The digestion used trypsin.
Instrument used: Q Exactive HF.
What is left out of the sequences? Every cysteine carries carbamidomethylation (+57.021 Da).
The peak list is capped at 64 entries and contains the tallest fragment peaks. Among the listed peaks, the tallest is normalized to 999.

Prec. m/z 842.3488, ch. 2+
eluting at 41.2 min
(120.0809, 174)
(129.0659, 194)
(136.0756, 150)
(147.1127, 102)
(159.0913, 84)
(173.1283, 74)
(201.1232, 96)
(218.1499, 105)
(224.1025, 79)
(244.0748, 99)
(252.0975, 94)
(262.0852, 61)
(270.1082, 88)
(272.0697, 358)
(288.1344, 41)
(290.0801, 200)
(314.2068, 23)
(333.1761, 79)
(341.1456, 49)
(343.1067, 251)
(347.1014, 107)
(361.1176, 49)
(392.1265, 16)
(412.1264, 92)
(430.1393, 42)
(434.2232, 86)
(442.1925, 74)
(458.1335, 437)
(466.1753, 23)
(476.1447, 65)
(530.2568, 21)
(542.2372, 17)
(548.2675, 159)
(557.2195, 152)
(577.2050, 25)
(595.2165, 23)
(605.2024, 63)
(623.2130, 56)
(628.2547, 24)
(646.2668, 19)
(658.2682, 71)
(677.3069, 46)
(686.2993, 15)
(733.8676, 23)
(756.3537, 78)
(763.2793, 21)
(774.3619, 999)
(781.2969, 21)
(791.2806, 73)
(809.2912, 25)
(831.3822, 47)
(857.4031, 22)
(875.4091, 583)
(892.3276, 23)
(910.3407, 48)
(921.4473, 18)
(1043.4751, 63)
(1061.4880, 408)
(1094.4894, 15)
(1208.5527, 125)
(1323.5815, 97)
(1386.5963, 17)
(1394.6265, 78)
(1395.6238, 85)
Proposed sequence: ECADFWTPENTDAK
Confidence: 0.90
Also possible: none close
Backbone bonds with an ion: 12 of 13
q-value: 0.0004
Precursor neutral mass: 1682.683 Da
Fragment matches:
147.1127 → y1
218.1499 → y2
333.1761 → y3
434.2232 → y4
548.2675 → y5
677.3069 → y6
774.3619 → y7
875.4091 → y8
1061.4880 → y9
1208.5527 → y10
1323.5815 → y11
1394.6265 → y12
290.0801 → b2
361.1176 → b3
476.1447 → b4
623.2130 → b5
809.2912 → b6
910.3407 → b7
201.1232 → y2-NH3
530.2568 → y5-H2O
756.3537 → y7-H2O
857.4031 → y8-H2O
1043.4751 → y9-H2O
272.0697 → b2-H2O
343.1067 → b3-H2O
458.1335 → b4-H2O
605.2024 → b5-H2O
791.2806 → b6-H2O
892.3276 → b7-H2O
262.0852 → a2
595.2165 → a5
781.2969 → a6
288.1344 → WT internal
341.1456 → PEN internal
347.1014 → CAD internal
442.1925 → TPEN internal
557.2195 → PENTD internal
628.2547 → PENTDA internal
120.0809 → F immonium
159.0913 → W immonium
1395.6238 → y12 13C